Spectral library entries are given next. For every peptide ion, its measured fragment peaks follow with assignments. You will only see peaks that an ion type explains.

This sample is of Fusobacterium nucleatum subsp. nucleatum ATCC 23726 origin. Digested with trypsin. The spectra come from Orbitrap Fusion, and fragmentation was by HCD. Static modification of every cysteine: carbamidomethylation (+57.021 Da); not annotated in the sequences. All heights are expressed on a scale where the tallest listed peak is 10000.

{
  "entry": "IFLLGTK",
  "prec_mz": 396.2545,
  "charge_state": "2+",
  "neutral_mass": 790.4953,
  "peaks": {"86.096": [10000, "immonium L/I"],"120.081": [6152, "immonium F"],"129.102": [1993, "y1-H2O"],"130.086": [1148, "y1-NH3"],"131.082": [202, "internal GT-CO"],"147.113": [2585, "y1"],"159.076": [438, "internal GT"],"171.113": [335, "internal LG"],"199.181": [1577, "internal LL-CO"],"227.176": [970, "internal LL"],"230.150": [856, "y2-H2O"],"233.165": [5640, "a2"],"248.161": [2041, "y2"],"254.150": [253, "internal LGT-H2O"],"261.160": [2754, "b2"],"272.161": [512, "internal LGT"],"284.197": [520, "internal LLG"],"287.172": [1022, "y3-H2O"],"305.182": [4724, "y3"],"374.243": [150, "b3"],"385.246": [196, "internal LLGT"],"400.256": [671, "y4-H2O"],"418.267": [3298, "y4"],"513.340": [366, "y5-H2O"],"531.351": [1958, "y5"],"660.409": [168, "y6-H2O"],"678.419": [1140, "y6"]}
}
How sure: 99%

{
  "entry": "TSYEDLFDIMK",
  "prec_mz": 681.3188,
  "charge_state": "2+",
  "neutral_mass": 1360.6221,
  "peaks": {"120.081": [2969, "immonium F"],"129.102": [1092, "y1-H2O"],"130.086": [891, "y1-NH3"],"136.076": [10000, "immonium Y"],"147.113": [1807, "y1"],"161.092": [3552, "a2"],"171.077": [483, "b2-H2O"],"189.087": [1816, "b2"],"201.124": [1107, "internal DL-CO"],"223.108": [2318, "internal SY-CO"],"229.119": [1488, "internal DL"],"245.077": [628, "internal ED"],"251.103": [580, "internal SY"],"260.143": [326, "y2-H2O"],"261.160": [360, "internal LF"],"263.103": [601, "internal FD"],"265.119": [1729, "internal YE-CO"],"278.154": [2295, "y2"],"293.114": [1091, "internal YE"],"334.140": [1144, "b3-H2O"],"340.151": [405, "internal EDL-H2O"],"358.162": [543, "internal EDL"],"375.203": [446, "y6-NH3++"],"376.187": [2281, "internal DLF"],"391.238": [1522, "y3"],"408.141": [1796, "internal YED"],"491.215": [2017, "internal DLFD"],"506.265": [1693, "y4"],"521.225": [349, "internal YEDL"],"653.334": [1849, "y5"],"766.418": [1307, "y6"],"881.445": [2415, "y7"],"992.478": [634, "y8-H2O"],"1010.487": [1702, "y8"],"1173.550": [854, "y9"]}
}
How sure: 99%

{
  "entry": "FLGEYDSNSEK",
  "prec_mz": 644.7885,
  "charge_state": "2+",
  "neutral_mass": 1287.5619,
  "peaks": {"120.081": [10000, "immonium F"],"129.102": [995, "y1-H2O"],"136.076": [1181, "immonium Y"],"147.113": [851, "y1"],"233.165": [8977, "a2"],"258.145": [567, "y2-H2O"],"261.160": [1807, "b2"],"318.182": [744, "b3"],"363.188": [1283, "y3"],"477.232": [953, "y4"],"564.263": [2721, "y5"],"679.291": [1669, "y6"],"842.354": [2617, "y7"],"1010.408": [599, "y9-H2O"],"1011.397": [497, "y9-NH3"],"1028.418": [5439, "y9"],"1141.501": [516, "y10"]}
}
How sure: 99%

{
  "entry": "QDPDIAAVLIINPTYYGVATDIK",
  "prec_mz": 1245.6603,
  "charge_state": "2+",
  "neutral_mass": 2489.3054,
  "peaks": {"185.092": [1553, "internal DP-CO"],"213.087": [10000, "internal DP"],"228.134": [2534, "internal IN"],"242.150": [2135, "internal AAV"],"244.093": [2729, "b2"],"260.197": [2825, "y2"],"284.197": [1527, "internal AVL"],"300.156": [1550, "internal DIA"],"326.171": [8550, "internal PDI"],"327.131": [1787, "internal YY"],"328.114": [1943, "internal DPD"],"355.235": [1978, "internal IAAV"],"397.209": [5181, "internal PDIA"],"438.163": [3894, "b4-H2O"],"439.147": [2991, "b4-NH3"],"441.199": [1711, "internal DPDI"],"456.173": [1814, "b4"],"468.246": [6484, "internal PDIAA"],"476.273": [2502, "y4"],"547.309": [5479, "y5"],"551.247": [1566, "b5-H2O"],"552.231": [3574, "b5-NH3"],"567.315": [4111, "internal PDIAAV"],"569.258": [2817, "b5"],"623.268": [4729, "b6-NH3"],"640.294": [2482, "b6"],"646.378": [1716, "y6"],"693.322": [1606, "b7-H2O"],"694.306": [4978, "b7-NH3"],"703.399": [5684, "y7"],"711.332": [3416, "b7"],"793.373": [2330, "b8-NH3"],"810.400": [4475, "b8"],"866.462": [5249, "y8"],"923.482": [2764, "b9"],"1029.526": [2793, "y9"],"1227.626": [9360, "y11"],"1341.670": [5029, "y12"],"1454.752": [3330, "y13"],"1567.836": [2708, "y14"],"1680.920": [2278, "y15"]}
}
How sure: 99%

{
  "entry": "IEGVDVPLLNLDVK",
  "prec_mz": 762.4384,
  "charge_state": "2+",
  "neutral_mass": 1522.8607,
  "peaks": {"129.102": [2119, "y1-H2O"],"147.113": [1499, "y1"],"215.139": [5132, "a2"],"243.134": [5815, "b2"],"246.182": [1283, "y2"],"272.125": [1952, "internal GVD"],"300.156": [4490, "b3"],"324.229": [1517, "internal PLL"],"361.209": [783, "y3"],"401.167": [1971, "internal EGVD"],"438.272": [2046, "internal PLLN"],"474.294": [897, "y4"],"514.253": [764, "b5"],"551.357": [1226, "internal PLLNL"],"588.336": [2073, "y5"],"666.384": [3523, "internal PLLNLD"],"701.420": [1615, "y6"],"911.558": [10000, "y8"],"1010.625": [1129, "y9"],"1125.652": [2051, "y10"],"1281.743": [1400, "y12"]}
}
How sure: 99%